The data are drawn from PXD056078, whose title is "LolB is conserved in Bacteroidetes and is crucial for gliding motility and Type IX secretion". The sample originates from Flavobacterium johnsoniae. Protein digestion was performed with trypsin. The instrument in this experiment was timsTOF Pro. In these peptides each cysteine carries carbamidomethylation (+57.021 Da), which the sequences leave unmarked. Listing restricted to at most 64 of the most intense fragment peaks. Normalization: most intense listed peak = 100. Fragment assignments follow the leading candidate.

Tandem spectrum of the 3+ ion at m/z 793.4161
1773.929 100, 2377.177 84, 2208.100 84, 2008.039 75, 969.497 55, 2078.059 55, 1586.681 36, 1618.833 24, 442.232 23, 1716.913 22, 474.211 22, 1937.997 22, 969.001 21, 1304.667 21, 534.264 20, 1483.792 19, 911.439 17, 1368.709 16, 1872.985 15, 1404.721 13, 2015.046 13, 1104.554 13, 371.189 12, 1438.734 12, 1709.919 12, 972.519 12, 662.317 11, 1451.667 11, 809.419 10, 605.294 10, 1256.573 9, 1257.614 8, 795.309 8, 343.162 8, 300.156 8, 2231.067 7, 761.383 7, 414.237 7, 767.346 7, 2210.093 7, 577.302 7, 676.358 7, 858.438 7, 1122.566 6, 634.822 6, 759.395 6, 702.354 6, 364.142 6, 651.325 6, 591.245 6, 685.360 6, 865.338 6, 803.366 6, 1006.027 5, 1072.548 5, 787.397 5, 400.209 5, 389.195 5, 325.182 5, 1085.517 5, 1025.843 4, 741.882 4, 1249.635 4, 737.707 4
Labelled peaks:
  300.156 b3
  371.189 b4
  414.237 a5
  442.232 b5
  577.302 a6
  605.294 b6
  662.317 b7
  702.354 y12++
  761.383 b8
  787.397 parent-H2O+++
  809.419 y14++
  969.001 y17++
  1104.554 y20++
  1716.913 y15
  1773.929 y16
  1872.985 y17-CH4SO
  2008.039 y18
  2208.100 y20
Match: AVEAAYGVTIVSVNTM(+15.99)NVRPDR - very likely, 90%
Mods: oxidation on M16
Error: +8.6 ppm
Taxon: Flavobacterium johnsoniae
Residues whose order the peaks leave open: A1-V2, T9-I10, V11-R22